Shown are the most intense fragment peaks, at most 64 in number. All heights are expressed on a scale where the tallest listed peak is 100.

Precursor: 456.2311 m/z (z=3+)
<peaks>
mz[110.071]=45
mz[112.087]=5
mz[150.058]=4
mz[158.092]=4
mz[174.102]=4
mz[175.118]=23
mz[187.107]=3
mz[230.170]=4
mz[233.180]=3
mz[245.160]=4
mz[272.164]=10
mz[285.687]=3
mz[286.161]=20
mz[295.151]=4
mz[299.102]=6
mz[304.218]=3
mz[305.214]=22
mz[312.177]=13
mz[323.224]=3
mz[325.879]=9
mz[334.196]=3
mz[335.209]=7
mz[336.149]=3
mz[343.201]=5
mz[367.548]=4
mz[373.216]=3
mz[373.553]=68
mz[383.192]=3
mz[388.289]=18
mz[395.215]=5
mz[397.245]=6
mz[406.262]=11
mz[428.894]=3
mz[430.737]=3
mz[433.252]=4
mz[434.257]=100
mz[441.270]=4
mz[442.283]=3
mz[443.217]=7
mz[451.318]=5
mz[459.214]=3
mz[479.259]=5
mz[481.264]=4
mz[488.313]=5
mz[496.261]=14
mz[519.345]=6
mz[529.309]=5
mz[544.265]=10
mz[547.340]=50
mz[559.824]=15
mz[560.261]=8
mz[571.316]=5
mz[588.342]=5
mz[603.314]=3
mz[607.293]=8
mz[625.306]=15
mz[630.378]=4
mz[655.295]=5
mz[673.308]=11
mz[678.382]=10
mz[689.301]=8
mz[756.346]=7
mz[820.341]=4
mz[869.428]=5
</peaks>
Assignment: [TMTpro]-ELM[Oxidation]ETMHR
Estimated confidence: fair, 65%
Alternatives: [TMTpro]-ELMETM[Oxidation]HR [speculative, 35%]
Source protein: Vacuolar protein sorting-associated protein 28 homolog (VPS28, Q9UK41)
Species: Homo sapiens
Measured neutral mass: 1365.671 Da
Fragment matches (best match):
<peaks>
mz[110.071]=45 "H immonium"
mz[112.087]=5 "R-NH3 immonium"
mz[150.058]=4 "n/a"
mz[158.092]=4 "y1-NH3"
mz[174.102]=4 "n/a"
mz[175.118]=23 "y1"
mz[187.107]=3 "n/a"
mz[230.170]=4 "n/a"
mz[233.180]=3 "n/a"
mz[245.160]=4 "n/a"
mz[272.164]=10 "n/a"
mz[285.687]=3 "n/a"
mz[286.161]=20 "n/a"
mz[295.151]=4 "y2-NH3"
mz[299.102]=6 "n/a"
mz[304.218]=3 "n/a"
mz[305.214]=22 "whole tag"
mz[312.177]=13 "y2"
mz[323.224]=3 "n/a"
mz[325.879]=9 "n/a"
mz[334.196]=3 "n/a"
mz[335.209]=7 "n/a"
mz[336.149]=3 "n/a"
mz[343.201]=5 "n/a"
mz[367.548]=4 "n/a"
mz[373.216]=3 "n/a"
mz[373.553]=68 "n/a"
mz[383.192]=3 "n/a"
mz[388.289]=18 "n/a"
mz[395.215]=5 "n/a"
mz[397.245]=6 "n/a"
mz[406.262]=11 "a1"
mz[428.894]=3 "n/a"
mz[430.737]=3 "n/a"
mz[433.252]=4 "n/a"
mz[434.257]=100 "b1"
mz[441.270]=4 "n/a"
mz[442.283]=3 "n/a"
mz[443.217]=7 "y3"
mz[451.318]=5 "n/a"
mz[459.214]=3 "n/a"
mz[479.259]=5 "n/a"
mz[481.264]=4 "n/a"
mz[488.313]=5 "n/a"
mz[496.261]=14 "n/a"
mz[519.345]=6 "a2"
mz[529.309]=5 "n/a"
mz[544.265]=10 "y4"
mz[547.340]=50 "b2"
mz[559.824]=15 "n/a"
mz[560.261]=8 "n/a"
mz[571.316]=5 "n/a"
mz[588.342]=5 "n/a"
mz[603.314]=3 "n/a"
mz[607.293]=8 "n/a"
mz[625.306]=15 "n/a"
mz[630.378]=4 "b3-CH4SO"
mz[655.295]=5 "y5-H2O"
mz[673.308]=11 "y5"
mz[678.382]=10 "n/a"
mz[689.301]=8 "n/a"
mz[756.346]=7 "y6-CH4SO"
mz[820.341]=4 "y6"
mz[869.428]=5 "y7-CH4SO"
</peaks>

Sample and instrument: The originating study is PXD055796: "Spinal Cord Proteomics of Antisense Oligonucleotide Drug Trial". Sample species: Homo sapiens. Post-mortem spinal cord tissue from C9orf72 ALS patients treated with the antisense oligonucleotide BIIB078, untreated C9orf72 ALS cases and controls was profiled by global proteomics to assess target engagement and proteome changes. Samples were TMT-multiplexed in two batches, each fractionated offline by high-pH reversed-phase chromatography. Sample details: run type: fraction series; material: spinal cord tissue; extract: high-pH reversed-phase peptide fraction; fraction: 62. Digested with trypsin. Acquisition: HCD on Orbitrap Astral.